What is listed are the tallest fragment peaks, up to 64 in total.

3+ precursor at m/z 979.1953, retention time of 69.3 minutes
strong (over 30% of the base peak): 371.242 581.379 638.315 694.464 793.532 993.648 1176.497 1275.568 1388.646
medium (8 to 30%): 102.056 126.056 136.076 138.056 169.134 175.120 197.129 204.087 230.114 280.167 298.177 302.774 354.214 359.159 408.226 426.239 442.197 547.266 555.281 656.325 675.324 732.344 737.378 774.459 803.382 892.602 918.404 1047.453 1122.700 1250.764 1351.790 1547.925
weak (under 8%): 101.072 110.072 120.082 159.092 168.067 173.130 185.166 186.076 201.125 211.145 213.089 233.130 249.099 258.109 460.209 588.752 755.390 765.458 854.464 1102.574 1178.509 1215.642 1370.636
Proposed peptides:
#1 [Gln->pyro-Glu]-QHLGQQGADEEVIPVTQETVVLPIPVR (confidence 99%)
Modified residues: cyclisation to pyroglutamate on the N-terminus | Chemical formula: C130H211N35O42 | Calculated mass: 2934.5451 Da | Precursor error: +6.5 ppm | Backbone bonds with an ion: 20 of 26 | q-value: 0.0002 | Observed mass: 2934.564 Da | Stretches of unproven order: Q1-H2, L3-Q5, P14-V15, P23-I24, P25-V26
Fragment ions: y1 = 175.12, y3 = 371.24, y5 = 581.38, y6 = 694.46, y7 = 793.53, y8 = 892.60, y9 = 993.65, y10 = 1122.70, y11 = 1250.76, y12 = 1351.79, y14 = 1547.93, y14++ = 774.46, b2 = 249.10, b5 = 547.27, b6 = 675.32, b7 = 732.34, b8 = 803.38, b9 = 918.40, b10 = 1047.45, b11 = 1176.50, b11++ = 588.75, b12 = 1275.57, b13 = 1388.65, y3-NH3 = 354.21, y14-H2O++ = 765.46, b13-H2O = 1370.64, int(PV-CO) = 169.13, int(VT-CO) = 173.13, int(PV) = 197.13, int(VT) = 201.13, int(IP) = 211.15, int(TQ) = 230.11, int(QE) = 258.11, int(PVT-H2O) = 280.17, int(PVT) = 298.18, int(TQE) = 359.16, int(PVTQ) = 426.24, int(TQET) = 460.21, int(PVTQE) = 555.28, int(PVTQET) = 656.33, imm(Q) = 101.07, imm(E) = 102.06, imm(H) = 110.07

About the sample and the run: Organisms in this study: Mus musculus and Rattus norvegicus. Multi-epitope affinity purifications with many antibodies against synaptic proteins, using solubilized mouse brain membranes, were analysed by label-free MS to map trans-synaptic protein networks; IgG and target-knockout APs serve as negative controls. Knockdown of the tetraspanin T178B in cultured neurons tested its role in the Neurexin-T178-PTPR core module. Proteins were digested with trypsin. Fragmentation mode: HCD.